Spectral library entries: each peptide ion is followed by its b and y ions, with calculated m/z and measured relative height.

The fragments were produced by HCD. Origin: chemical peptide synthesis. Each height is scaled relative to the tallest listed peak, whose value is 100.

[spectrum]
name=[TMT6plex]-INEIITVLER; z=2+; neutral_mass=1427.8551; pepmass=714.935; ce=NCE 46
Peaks
* 175.119;84 "y1"
* 304.162;8 "y2"
* 343.254;26 "b1"
* 417.246;10 "y3"
* 457.297;23 "b2"
* 516.314;9 "y4"
* 586.340;100 "b3"
* 617.362;9 "y5"
* 699.424;62 "b4"
* 730.446;7 "y6"
* 812.508;26 "b5"
* 843.530;10 "y7"
* 913.556;15 "b6"
* 972.572;4 "y8"
* 1012.624;1 "b7"
* 1086.615;10 "y9"
* 1254.751;4 "b9"

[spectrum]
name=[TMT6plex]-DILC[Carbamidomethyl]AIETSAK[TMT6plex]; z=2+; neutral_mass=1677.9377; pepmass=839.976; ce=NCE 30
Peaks
* 345.197;100 "b1"
* 376.276;88 "y1"
* 447.313;21 "y2"
* 458.281;43 "b2"
* 534.345;45 "y3"
* 571.365;71 "b3"
* 635.393;46 "y4"
* 731.396;49 "b4"
* 764.435;64 "y5"
* 802.433;39 "b5"
* 877.519;55 "y6"
* 915.517;35 "b6"
* 948.556;35 "y7"
* 1044.560;24 "b7"
* 1108.587;46 "y8"
* 1221.671;42 "y9"

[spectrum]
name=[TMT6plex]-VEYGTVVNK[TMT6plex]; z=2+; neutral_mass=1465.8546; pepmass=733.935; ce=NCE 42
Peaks
* 329.239;77 "b1"
* 376.276;77 "y1"
* 458.281;100 "b2"
* 490.319;57 "y2"
* 589.387;41 "y3"
* 621.345;27 "b3"
* 678.366;31 "b4"
* 688.456;13 "y4"
* 779.414;54 "b5"
* 789.503;8 "y5"
* 846.525;16 "y6"
* 878.482;28 "b6"
* 977.551;17 "b7"
* 1009.588;12 "y7"
* 1091.593;7 "b8"
* 1138.631;10 "y8"

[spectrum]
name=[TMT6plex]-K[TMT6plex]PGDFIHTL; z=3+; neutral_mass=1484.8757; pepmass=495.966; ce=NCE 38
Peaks
* 132.102;3 "y1"
* 233.150;11 "y2"
* 294.218;9 "b1++"
* 370.208;4 "y3"
* 371.255;1 "b3++"
* 428.768;100 "b4++"
* 502.302;62 "b5++"
* 558.845;36 "b6++"
* 587.428;4 "b1"
* 627.374;1 "b7++"
* 856.529;3 "b4"
* 1003.598;3 "b5"
* 1116.682;1 "b6"

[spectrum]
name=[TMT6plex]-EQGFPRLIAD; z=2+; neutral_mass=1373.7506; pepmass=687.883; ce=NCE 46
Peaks
* 134.045;5 "y1"
* 205.082;5 "y2"
* 359.213;38 "b1"
* 472.761;26 "b6++"
* 487.271;30 "b2"
* 529.303;4 "b7++"
* 544.293;92 "b3"
* 585.845;5 "b8++"
* 684.404;17 "y6"
* 691.361;100 "b4"
* 788.414;10 "b5"
* 831.472;4 "y7"
* 888.494;15 "y8"
* 1016.552;11 "y9"
* 1057.599;5 "b7"

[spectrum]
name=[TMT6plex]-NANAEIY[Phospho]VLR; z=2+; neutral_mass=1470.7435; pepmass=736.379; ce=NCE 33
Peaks
* 175.119;100 "y1"
* 288.203;15 "y2"
* 344.213;48 "b1"
* 415.250;26 "b2"
* 529.293;27 "b3"
* 600.330;23 "b4"
* 630.301;9 "y4"
* 729.373;71 "b5"
* 743.385;31 "y5"
* 842.457;42 "b6"
* 872.428;7 "y6"
* 943.465;21 "y7"
* 1057.508;18 "y8"
* 1085.487;27 "b7"
* 1128.545;25 "y9"
* 1184.555;20 "b8"
* 1297.639;23 "b9"

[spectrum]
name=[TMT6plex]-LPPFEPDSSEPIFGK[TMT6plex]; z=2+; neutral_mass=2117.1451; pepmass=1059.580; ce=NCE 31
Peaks
* 343.254;12 "b1"
* 376.276;50 "y1"
* 433.297;41 "y2"
* 440.307;53 "b2"
* 580.366;41 "y3"
* 684.428;7 "b4"
* 790.502;100 "y5"
* 813.471;34 "b5"
* 839.930;6 "y13++"
* 888.456;10 "y14++"
* 919.545;9 "y6"
* 1006.577;73 "y7"
* 1025.551;19 "b7"
* 1093.609;23 "y8"
* 1112.583;40 "b8"
* 1199.615;7 "b9"
* 1305.689;33 "y10"
* 1328.657;37 "b10"
* 1538.794;14 "b12"
* 1678.853;24 "y13"
* 1685.862;9 "b13"

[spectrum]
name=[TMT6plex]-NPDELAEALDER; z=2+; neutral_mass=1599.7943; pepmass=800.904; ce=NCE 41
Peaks
* 175.119;52 "y1"
* 304.162;100 "y2"
* 344.213;40 "b1"
* 419.188;4 "y3"
* 441.266;3 "b2"
* 556.293;21 "b3"
* 603.310;12 "y5"
* 685.335;26 "b4"
* 732.352;3 "y6"
* 798.419;13 "b5"
* 803.389;5 "y7"
* 869.457;11 "b6"
* 916.473;6 "y8"
* 998.499;9 "b7"
* 1045.516;12 "y9"
* 1069.536;3 "b8"
* 1160.543;2 "y10"
* 1257.596;9 "y11"
* 1297.647;2 "b10"

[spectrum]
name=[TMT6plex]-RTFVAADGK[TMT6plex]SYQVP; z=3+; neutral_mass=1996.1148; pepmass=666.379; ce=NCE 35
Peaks
* 116.071;74 "y1"
* 215.139;17 "y2"
* 317.697;2 "b3++"
* 367.232;5 "b4++"
* 386.271;2 "b1"
* 402.750;10 "b5++"
* 438.269;12 "b6++"
* 495.782;52 "b7++"
* 634.387;2 "b3"
* 702.922;10 "b9++"
* 733.456;2 "b4"
* 746.438;17 "b10++"
* 804.493;2 "b5"
* 827.969;38 "b11++"
* 875.530;2 "b6"
* 891.999;100 "b12++"
* 941.533;12 "b13++"
* 990.557;14 "b7"
* 1007.572;5 "y7"

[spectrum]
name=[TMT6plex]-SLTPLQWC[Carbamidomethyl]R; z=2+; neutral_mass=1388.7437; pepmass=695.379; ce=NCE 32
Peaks
* 175.119;52 "y1"
* 317.202;47 "b1"
* 335.150;9 "y2"
* 430.216;2 "y6++"
* 430.286;46 "b2"
* 521.229;12 "y3"
* 531.334;100 "b3"
* 649.287;8 "y4"
* 741.471;41 "b5"
* 762.372;4 "y5"
* 859.424;91 "y6"
* 869.529;85 "b6"
* 960.472;40 "y7"
* 1055.609;17 "b7"
* 1073.556;34 "y8"
* 1215.639;18 "b8"

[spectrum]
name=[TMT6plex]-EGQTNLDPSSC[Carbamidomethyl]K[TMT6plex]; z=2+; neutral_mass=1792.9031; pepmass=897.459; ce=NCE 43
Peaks
* 359.213;60 "b1"
* 376.276;40 "y1"
* 416.234;37 "b2"
* 536.306;24 "y2"
* 544.293;46 "b3"
* 623.338;24 "y3"
* 645.341;18 "b4"
* 710.370;13 "y4"
* 759.383;40 "b5"
* 807.423;100 "y5"
* 872.468;9 "b6"
* 922.450;6 "y6"
* 987.494;38 "b7"
* 1035.534;2 "y7"
* 1149.577;1 "y8"